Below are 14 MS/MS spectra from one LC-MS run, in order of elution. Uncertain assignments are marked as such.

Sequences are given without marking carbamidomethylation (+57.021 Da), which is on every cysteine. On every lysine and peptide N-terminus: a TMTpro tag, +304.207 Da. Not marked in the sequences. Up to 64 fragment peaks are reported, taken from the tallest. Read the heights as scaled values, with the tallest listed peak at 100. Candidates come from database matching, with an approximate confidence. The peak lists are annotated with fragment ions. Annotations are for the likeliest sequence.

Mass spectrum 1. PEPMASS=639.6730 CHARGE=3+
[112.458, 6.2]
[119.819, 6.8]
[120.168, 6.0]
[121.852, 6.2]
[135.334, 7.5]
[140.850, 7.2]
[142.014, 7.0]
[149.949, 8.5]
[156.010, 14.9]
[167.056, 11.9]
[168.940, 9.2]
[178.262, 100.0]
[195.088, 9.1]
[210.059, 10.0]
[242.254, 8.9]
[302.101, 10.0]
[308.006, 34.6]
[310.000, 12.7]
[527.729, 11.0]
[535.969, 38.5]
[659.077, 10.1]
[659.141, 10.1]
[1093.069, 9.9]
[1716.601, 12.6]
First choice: unknown
Observed mass: 1915.997 Da

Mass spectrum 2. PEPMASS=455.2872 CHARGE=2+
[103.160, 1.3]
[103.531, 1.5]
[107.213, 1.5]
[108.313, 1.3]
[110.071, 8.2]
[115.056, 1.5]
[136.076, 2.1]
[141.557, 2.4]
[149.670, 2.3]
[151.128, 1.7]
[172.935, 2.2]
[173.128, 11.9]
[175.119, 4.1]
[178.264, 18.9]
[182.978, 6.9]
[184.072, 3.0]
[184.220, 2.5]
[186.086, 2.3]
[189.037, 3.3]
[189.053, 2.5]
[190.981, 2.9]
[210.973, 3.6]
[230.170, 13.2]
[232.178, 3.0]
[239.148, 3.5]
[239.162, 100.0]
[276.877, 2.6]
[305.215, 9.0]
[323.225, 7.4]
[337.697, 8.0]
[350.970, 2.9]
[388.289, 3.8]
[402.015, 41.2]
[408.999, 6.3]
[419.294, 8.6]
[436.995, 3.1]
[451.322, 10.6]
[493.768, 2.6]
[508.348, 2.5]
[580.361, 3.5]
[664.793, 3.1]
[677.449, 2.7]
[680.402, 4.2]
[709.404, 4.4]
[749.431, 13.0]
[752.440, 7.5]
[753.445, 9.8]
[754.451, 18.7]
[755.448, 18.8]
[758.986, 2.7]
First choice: unassigned
Observed mass: 908.560 Da

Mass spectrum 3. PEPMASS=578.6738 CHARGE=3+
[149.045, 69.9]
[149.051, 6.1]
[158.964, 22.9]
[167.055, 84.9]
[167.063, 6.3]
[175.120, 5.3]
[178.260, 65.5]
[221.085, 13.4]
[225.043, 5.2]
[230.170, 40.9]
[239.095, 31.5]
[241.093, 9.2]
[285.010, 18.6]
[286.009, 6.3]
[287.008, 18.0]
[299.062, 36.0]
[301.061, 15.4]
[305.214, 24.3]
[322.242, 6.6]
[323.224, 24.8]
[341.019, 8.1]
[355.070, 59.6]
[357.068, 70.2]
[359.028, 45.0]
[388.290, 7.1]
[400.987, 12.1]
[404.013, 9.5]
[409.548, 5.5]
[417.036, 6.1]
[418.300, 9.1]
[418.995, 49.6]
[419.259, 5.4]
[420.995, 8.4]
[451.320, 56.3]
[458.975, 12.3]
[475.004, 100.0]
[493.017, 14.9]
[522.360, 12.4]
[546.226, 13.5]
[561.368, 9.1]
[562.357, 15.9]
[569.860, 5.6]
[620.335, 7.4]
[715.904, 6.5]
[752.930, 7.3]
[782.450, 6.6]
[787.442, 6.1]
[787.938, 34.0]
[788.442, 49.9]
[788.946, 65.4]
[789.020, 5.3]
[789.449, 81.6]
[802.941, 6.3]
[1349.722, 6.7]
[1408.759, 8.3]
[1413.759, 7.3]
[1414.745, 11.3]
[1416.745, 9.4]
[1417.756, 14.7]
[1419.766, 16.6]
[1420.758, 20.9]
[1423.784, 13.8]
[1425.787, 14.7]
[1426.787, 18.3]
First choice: no confident match
Observed mass: 1733.000 Da

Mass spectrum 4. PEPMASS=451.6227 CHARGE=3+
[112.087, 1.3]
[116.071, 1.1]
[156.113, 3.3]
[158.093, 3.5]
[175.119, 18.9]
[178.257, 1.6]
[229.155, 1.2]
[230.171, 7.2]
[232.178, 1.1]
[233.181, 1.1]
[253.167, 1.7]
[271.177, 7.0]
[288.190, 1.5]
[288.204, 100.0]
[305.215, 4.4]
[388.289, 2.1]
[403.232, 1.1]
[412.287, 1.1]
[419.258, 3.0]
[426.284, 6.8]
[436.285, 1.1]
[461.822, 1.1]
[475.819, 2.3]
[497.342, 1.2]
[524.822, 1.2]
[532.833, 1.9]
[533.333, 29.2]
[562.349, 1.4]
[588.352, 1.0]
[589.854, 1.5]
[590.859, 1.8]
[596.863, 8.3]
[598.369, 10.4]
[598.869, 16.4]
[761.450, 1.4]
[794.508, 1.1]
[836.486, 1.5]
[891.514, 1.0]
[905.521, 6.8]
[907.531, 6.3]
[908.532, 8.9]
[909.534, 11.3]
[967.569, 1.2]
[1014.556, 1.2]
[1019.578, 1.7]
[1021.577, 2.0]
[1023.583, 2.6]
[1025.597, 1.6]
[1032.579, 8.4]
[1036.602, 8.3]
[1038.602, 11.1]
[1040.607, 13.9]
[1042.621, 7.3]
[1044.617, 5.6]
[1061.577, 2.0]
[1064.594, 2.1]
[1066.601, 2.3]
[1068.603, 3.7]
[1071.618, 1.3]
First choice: no reliable match
Observed mass: 1351.846 Da

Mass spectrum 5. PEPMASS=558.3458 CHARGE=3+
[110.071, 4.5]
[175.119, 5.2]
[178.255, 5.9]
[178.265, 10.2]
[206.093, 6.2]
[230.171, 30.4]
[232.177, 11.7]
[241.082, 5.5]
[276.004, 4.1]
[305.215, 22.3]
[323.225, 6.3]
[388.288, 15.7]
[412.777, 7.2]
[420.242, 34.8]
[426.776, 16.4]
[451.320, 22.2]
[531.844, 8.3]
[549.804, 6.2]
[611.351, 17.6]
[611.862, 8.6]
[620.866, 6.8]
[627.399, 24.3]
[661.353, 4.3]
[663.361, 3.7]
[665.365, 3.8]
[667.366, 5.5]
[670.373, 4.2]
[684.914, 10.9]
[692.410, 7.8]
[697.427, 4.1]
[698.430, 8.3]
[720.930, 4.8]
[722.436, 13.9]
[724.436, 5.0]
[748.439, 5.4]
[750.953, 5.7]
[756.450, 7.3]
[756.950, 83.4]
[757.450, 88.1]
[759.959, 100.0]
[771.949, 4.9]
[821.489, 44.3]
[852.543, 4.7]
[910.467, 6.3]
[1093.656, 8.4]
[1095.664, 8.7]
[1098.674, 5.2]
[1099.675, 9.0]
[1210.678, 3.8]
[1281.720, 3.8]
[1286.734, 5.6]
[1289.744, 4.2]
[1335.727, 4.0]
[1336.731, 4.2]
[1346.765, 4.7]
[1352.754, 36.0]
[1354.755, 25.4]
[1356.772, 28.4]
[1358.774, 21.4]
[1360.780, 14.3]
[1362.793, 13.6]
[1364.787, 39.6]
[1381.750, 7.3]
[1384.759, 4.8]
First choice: not identified
Observed mass: 1672.016 Da

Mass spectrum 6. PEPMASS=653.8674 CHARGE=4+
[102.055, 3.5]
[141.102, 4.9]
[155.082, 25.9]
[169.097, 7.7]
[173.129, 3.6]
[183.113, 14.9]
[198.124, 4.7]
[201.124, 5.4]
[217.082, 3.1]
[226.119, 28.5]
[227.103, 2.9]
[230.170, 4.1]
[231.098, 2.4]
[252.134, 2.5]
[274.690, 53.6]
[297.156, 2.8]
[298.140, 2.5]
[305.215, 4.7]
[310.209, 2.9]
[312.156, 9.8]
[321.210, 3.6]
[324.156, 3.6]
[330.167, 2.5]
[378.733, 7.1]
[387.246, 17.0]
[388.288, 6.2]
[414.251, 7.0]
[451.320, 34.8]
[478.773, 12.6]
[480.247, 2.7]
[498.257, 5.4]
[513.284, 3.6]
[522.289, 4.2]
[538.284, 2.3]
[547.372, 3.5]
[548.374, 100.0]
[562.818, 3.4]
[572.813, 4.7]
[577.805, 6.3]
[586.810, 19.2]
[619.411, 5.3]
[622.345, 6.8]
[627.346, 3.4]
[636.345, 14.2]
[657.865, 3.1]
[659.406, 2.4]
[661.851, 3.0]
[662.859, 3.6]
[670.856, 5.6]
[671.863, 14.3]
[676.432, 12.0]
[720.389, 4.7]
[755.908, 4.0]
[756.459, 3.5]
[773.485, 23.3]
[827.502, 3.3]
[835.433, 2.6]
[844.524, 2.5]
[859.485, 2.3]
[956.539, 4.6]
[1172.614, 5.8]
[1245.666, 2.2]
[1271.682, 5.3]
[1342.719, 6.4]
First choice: unidentified
Observed mass: 2611.440 Da

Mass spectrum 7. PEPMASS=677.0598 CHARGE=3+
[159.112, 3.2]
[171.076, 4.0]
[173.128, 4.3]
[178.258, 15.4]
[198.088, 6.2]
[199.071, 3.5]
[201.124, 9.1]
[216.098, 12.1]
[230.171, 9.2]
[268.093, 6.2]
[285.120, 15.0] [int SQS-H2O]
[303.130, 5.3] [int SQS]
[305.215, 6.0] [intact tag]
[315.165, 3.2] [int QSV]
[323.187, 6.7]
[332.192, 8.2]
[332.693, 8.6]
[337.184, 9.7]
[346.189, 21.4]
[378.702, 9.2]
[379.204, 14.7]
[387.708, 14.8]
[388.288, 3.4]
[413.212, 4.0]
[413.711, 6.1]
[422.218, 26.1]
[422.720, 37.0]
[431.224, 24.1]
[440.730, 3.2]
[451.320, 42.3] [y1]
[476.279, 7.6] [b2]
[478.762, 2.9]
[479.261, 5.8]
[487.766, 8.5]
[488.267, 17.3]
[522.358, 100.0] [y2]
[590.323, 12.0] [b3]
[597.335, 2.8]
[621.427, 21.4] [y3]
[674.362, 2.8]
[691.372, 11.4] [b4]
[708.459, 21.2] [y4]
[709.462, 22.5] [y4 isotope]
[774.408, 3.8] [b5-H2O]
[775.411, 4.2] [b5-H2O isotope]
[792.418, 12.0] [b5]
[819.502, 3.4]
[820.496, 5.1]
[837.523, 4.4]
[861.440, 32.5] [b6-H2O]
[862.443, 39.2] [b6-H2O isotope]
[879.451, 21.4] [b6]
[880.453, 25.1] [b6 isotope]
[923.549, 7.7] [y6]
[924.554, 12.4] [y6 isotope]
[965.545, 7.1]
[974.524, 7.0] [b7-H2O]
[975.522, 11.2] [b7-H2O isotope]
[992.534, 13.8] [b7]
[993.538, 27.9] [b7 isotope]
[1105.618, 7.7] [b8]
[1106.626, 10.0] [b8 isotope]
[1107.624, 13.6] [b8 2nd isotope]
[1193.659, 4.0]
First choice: GNNTTSLLSQSVAK as its M+1 isotope [high, 90%]
Observed mass: 2028.158 Da (M+1 peak)

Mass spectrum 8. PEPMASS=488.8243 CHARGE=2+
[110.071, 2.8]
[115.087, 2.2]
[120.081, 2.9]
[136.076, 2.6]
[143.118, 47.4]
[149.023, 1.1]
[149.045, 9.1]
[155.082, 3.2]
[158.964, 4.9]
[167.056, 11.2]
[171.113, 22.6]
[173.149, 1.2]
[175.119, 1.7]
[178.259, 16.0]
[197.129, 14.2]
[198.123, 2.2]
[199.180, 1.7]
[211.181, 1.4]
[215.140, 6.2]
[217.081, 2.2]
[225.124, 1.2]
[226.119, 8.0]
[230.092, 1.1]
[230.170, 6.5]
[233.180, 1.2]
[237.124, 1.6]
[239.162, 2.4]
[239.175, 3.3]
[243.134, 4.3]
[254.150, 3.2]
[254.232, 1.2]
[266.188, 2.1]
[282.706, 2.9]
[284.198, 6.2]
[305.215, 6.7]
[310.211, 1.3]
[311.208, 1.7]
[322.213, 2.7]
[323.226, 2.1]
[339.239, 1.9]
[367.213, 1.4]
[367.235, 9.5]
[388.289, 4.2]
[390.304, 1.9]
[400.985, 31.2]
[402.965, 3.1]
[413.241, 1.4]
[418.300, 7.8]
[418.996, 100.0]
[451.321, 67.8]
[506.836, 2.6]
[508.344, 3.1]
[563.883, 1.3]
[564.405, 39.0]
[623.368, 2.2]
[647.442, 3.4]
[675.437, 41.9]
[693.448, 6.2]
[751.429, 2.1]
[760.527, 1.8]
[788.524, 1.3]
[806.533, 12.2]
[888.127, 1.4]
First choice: no confident match
Observed mass: 975.634 Da

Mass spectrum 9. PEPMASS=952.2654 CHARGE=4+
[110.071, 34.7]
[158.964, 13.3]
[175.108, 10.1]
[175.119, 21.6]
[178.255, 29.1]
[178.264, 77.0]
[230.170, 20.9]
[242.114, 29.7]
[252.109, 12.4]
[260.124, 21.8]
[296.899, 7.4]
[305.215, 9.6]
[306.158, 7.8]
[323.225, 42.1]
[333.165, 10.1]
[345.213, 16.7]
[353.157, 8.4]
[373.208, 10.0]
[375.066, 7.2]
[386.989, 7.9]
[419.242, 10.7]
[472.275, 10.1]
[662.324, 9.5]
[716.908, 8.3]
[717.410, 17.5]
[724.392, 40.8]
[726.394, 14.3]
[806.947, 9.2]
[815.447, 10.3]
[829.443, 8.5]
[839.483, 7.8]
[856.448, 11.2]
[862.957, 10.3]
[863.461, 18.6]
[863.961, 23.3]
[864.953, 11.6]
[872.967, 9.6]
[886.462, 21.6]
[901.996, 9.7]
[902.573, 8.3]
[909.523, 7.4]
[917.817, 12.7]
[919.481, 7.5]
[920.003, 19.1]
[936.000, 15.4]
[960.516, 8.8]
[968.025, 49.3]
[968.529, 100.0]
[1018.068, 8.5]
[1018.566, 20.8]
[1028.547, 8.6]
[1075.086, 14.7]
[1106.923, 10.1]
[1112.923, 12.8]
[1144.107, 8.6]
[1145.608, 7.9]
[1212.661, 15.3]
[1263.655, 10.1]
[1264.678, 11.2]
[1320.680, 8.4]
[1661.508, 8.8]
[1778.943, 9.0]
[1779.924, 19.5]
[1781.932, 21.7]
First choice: unknown
Observed mass: 3805.032 Da

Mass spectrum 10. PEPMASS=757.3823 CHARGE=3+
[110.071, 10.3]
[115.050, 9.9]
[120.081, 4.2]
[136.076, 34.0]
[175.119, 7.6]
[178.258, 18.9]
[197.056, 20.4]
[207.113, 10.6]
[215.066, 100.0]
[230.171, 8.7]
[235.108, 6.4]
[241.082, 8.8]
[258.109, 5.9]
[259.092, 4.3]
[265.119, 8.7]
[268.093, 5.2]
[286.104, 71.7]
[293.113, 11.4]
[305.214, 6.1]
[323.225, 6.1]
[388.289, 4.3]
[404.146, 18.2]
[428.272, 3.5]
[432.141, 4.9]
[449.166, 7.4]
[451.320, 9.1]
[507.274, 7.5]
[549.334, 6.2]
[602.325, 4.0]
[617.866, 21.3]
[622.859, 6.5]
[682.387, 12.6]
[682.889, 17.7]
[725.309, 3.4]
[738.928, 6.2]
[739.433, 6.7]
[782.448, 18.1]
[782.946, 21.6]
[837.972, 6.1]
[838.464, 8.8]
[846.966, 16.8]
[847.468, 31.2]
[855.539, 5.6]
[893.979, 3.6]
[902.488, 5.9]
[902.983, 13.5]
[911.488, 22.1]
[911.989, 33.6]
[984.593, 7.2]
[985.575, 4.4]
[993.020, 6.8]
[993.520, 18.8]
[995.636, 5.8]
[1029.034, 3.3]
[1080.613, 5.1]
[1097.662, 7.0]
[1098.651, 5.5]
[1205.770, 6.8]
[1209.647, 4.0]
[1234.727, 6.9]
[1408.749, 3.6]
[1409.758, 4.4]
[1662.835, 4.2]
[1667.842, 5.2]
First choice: unassigned
Observed mass: 2269.125 Da

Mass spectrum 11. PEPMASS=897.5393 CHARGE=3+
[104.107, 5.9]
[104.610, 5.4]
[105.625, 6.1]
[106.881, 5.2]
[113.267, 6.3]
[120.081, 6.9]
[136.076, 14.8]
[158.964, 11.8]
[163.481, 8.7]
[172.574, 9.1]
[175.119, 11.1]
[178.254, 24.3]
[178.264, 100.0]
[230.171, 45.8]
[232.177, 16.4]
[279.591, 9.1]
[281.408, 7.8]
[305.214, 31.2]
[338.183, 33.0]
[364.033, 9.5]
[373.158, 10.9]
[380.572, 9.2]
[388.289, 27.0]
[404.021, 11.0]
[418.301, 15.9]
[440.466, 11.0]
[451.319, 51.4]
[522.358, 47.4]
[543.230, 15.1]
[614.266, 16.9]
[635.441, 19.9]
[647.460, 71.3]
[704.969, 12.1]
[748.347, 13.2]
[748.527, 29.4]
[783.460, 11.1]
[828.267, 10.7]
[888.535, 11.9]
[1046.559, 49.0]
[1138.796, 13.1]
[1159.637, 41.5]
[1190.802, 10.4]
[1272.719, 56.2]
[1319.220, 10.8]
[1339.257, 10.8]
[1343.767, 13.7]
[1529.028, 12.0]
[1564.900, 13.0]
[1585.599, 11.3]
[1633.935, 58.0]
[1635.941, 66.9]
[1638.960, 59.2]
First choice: unassigned
Observed mass: 2689.596 Da

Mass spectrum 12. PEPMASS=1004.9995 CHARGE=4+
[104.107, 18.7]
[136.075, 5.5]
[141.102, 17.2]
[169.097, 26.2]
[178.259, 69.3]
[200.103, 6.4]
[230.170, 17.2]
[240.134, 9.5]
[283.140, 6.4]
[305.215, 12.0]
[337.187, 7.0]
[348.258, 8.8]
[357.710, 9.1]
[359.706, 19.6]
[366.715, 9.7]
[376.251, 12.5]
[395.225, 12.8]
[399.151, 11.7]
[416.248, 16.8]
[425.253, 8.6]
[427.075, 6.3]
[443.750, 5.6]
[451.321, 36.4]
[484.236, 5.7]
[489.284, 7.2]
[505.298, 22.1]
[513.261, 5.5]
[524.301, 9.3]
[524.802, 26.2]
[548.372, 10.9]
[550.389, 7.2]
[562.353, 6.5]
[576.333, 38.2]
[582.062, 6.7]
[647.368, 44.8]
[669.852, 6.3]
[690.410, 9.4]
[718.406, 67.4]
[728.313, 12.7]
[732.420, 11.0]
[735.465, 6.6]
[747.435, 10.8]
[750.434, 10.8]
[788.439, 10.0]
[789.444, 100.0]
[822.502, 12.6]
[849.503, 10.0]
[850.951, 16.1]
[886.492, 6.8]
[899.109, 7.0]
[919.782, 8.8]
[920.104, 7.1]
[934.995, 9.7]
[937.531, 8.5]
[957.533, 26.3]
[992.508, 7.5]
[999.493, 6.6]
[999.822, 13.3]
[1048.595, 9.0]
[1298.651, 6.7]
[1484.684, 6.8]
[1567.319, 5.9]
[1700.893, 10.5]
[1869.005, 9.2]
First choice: unknown
Observed mass: 4015.969 Da
Some peaks fit a peptide that may have been co-isolated: GSITSVQAIYVPADDLTDPAPATTFAHLDATTVLSR (4+, m/z 1005.53): b3 562.353, y7 747.435, b5 750.434, b6 849.503, b8 1048.595, y16 1700.893

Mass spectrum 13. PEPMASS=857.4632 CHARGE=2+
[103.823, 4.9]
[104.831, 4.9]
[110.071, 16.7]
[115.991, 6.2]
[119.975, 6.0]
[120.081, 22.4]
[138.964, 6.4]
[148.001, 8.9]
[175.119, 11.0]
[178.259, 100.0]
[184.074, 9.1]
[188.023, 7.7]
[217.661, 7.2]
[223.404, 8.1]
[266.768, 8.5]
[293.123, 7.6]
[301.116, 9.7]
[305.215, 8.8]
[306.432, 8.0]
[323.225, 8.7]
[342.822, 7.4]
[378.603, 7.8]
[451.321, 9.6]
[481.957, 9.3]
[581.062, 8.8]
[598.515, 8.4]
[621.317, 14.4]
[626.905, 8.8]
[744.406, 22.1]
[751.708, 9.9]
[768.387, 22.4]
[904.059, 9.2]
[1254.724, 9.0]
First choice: no peptide assigned
Observed mass: 1712.912 Da

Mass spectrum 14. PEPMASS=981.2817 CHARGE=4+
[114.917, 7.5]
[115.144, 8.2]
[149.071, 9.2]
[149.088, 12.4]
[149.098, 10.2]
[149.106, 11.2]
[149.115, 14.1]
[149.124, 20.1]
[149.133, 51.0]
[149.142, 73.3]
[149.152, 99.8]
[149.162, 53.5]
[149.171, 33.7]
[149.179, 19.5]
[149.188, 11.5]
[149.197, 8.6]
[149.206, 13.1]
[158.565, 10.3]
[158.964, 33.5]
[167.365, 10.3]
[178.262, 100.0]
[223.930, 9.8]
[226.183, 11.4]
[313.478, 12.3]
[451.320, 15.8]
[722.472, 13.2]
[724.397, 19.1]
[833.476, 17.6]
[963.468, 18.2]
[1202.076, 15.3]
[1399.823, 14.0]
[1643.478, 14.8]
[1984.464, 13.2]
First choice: none found
Observed mass: 3921.098 Da

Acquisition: The sample was prepared from Mus musculus. Sample conditions: material: heart. Digest: trypsin. MS/MS on Orbitrap Fusion Lumos, fragmentation by HCD.